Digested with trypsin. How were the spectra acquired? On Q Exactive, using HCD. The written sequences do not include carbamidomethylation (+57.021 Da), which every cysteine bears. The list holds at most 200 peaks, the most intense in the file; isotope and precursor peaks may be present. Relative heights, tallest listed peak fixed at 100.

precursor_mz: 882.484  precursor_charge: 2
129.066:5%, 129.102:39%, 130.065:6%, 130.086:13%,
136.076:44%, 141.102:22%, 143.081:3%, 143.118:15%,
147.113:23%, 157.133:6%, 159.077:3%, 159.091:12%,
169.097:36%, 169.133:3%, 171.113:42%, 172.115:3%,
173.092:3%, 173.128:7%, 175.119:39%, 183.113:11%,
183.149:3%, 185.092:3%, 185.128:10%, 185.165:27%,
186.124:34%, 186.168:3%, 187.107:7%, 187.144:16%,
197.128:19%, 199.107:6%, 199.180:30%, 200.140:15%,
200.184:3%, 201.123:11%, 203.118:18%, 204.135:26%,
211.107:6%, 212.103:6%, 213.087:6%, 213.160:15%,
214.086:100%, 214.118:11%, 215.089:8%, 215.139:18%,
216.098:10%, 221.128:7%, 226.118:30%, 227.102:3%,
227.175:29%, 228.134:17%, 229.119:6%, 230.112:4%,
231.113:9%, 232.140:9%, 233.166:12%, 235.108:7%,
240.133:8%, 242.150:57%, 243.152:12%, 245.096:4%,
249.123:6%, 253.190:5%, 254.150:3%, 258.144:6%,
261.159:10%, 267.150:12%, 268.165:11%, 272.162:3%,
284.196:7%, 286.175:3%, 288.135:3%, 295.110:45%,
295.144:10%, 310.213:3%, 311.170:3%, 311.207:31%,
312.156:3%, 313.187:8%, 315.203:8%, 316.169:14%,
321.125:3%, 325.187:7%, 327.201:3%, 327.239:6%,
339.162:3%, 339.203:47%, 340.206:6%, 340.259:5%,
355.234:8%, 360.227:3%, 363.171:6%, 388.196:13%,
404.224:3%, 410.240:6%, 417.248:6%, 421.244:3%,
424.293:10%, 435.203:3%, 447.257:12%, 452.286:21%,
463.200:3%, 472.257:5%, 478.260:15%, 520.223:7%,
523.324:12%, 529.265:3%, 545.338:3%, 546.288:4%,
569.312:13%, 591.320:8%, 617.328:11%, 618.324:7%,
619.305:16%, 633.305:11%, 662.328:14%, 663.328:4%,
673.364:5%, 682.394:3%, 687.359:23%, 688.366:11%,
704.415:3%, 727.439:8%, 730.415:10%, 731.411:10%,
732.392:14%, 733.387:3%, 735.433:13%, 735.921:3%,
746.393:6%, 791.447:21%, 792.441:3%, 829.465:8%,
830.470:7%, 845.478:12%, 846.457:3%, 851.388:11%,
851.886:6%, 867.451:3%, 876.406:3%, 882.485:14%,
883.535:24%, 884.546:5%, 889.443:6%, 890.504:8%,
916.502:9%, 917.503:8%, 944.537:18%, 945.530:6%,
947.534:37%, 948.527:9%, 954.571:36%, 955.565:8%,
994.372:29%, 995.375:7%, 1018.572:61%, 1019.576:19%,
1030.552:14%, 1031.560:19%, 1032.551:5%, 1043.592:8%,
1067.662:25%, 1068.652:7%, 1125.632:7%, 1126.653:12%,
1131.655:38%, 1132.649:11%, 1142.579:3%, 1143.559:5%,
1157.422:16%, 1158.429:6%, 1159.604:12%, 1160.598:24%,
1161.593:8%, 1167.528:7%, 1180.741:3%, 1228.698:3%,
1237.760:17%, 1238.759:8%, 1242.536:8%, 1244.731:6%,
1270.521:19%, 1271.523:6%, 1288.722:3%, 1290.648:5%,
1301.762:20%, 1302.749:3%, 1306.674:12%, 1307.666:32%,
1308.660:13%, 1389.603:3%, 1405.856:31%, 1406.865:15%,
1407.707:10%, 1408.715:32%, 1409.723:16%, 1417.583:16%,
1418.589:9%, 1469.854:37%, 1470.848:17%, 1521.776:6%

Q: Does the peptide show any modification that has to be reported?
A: Yes, modified as follows: oxidation on M2 and oxidation on M14.

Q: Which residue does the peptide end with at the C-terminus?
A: That is arginine (R).

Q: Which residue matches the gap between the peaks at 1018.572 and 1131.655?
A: Gap 113.083: leucine or isoleucine (L/I), residue mass 113.084.

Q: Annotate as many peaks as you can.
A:
m/z 1018.572: y10
m/z 295.110: b2
m/z 175.119: y1
m/z 1131.655: y11
m/z 1469.854: y15
m/z 947.534: y9
m/z 954.571: y10-CH4SO
m/z 1405.856: y15-CH4SO
m/z 1067.662: y11-CH4SO
m/z 883.535: y9-CH4SO
m/z 791.447: y7
m/z 1301.762: y13
m/z 1019.576: y10 13C
m/z 1470.848: y15 13C
m/z 1237.760: y13-CH4SO
m/z 1406.865: y15-CH4SO 13C
m/z 882.485: precursor++
m/z 735.433: y15++
m/z 569.312: b6-CH4SO
m/z 1132.649: y11 13C
m/z 633.305: b6
m/z 232.140: y2
m/z 231.113: b2-CH4SO
m/z 591.320: y5
m/z 890.504: y8
m/z 1238.759: y13-CH4SO 13C
m/z 520.223: b5
m/z 1244.731: y12
m/z 746.393: b7
m/z 884.546: y9-CH4SO 13C
m/z 463.200: b4
m/z 1180.741: y12-CH4SO
m/z 435.203: a4
m/z 682.394: b7-CH4SO
m/z 704.415: y6

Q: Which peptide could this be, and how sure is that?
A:
1. FM(ox)PAGLIAGVSLLM(ox)VGR (confidence 0.99)

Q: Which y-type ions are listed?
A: y1, y2, y5, y6, y7, y8, y9, y10, y11, y12, y13 and y15.

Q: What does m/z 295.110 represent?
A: Assignment for m/z 295.110: b2, i.e. the first 2 residues (FM), charge 1+.

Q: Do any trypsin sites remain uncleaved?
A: Missed cleavages: none.

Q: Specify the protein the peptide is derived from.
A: Transmembrane protein 14C (LOC100189937, B5FX49), residues 79 to 95.